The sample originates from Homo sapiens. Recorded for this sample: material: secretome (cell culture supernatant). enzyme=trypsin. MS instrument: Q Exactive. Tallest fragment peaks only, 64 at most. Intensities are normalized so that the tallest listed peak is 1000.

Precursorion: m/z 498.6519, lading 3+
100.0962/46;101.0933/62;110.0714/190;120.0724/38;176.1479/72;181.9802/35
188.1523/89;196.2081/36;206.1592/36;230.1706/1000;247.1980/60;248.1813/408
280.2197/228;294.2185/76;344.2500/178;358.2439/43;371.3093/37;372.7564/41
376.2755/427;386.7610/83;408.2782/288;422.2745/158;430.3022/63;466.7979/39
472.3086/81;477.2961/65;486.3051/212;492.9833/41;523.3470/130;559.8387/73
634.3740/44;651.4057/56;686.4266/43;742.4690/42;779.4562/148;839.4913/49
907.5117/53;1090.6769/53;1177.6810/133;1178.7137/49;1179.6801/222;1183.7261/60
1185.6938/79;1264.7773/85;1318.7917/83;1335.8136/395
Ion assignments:
y1 376.2755
y2 523.3470
y3 651.4057
y5 779.4562
y6 907.5117
b1^2 294.2185
b2^2 358.2439
b3^2 386.7610
b4^2 422.2745
b5^2 486.3051
b6^2 559.8387
y3-NH3 634.3740
b5-H2O^2 477.2961
prec-NH3^3 492.9833
cleaved tag 230.1706
What it could be:
1) [+229.1629]-K[+229.1629]QGAQFK[+229.1629] 99%
Chemical formula: C60[13C]12H119N14[15N]3O16
Matched intensity: 44%
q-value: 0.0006
Protein: Nuclear pore complex protein Nup98-Nup96 (NUP98, P52948)
Position in protein: 858-864
Species: Homo sapiens
Order not shown by the fragments: none